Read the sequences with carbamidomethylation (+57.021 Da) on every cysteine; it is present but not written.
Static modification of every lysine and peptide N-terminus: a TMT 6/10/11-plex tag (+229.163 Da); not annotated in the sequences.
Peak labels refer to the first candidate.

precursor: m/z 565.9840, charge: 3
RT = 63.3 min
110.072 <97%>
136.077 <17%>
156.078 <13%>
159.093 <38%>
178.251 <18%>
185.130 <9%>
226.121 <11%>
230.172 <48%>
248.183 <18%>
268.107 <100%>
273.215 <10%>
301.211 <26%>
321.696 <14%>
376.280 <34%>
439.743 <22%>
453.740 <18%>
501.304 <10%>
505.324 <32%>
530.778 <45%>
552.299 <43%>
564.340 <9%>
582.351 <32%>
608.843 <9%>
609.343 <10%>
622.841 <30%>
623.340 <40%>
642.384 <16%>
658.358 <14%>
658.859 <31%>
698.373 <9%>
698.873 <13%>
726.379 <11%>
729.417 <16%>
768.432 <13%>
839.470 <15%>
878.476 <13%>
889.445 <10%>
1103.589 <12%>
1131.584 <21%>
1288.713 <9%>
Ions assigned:
376.280 → y1+
505.324 → y2+
642.384 → y3+
321.696 → y3++
729.417 → y4+
698.373 → y10++
301.211 → b1+
582.351 → b4+
768.432 → b5+
839.470 → b6+
564.340 → b4-H2O+
273.215 → a1+
110.072 → Imm-H
159.093 → Imm-W
230.172 → whole tag
698.873 → y10++ iso1
Call: APPSWAQSHEK (prob. 99%)
Calculated mass: 1694.9146 Da; Mass error: +9.2 ppm; Explained intensity: 44%; Bonds covered: 8 of 10; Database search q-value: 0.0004; Taxon: Desulfitobacterium hafniense; Neutral mass: 1694.930 Da

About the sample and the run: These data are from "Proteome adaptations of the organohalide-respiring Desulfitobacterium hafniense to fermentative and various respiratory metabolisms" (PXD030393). Source species: Desulfitobacterium hafniense DCB-2. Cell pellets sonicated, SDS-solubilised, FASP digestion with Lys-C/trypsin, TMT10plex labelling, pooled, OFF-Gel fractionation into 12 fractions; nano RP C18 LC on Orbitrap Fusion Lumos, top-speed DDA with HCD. Recorded for this sample: strain: DCB-2; material: cells; extract: OFF-Gel peptide fraction; fraction: 09. Enzyme used for proteolysis: trypsin. Acquired on Orbitrap Fusion Lumos with HCD.